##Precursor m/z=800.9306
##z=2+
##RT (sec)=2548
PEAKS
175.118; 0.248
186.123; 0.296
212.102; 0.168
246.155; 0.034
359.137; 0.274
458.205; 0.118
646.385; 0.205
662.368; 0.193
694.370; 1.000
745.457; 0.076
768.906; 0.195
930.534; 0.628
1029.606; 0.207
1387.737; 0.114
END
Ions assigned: y1+ (175.118), a2+ (186.123), internal PN (212.102), y2+ (246.155), internal PNM(+15.99) (359.137), internal VPNM(+15.99) (458.205), y6+ (646.385), y13-CH4SO++ (662.368), y13++ (694.370), y7+ (745.457), y9+ (930.534), y10+ (1029.606), y13+ (1387.737)
Likeliest peptide: NVPNM(+15.99)VGQVSTIVAR
Probability: 99%
Other possibilities: n/a
Modified residues: oxidation on M5
Intensity explained: 95%
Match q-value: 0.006
Neutral mass: 1599.847 Da
Stretches of unproven order: N1-V2, P3-M5, G7-Q8, S10-V13

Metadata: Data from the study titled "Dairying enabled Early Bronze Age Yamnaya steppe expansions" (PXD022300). Experimental condition: organism: Homo sapiens; material: dental calculus (ancient). Digested with trypsin. Recorded on Q Exactive HF.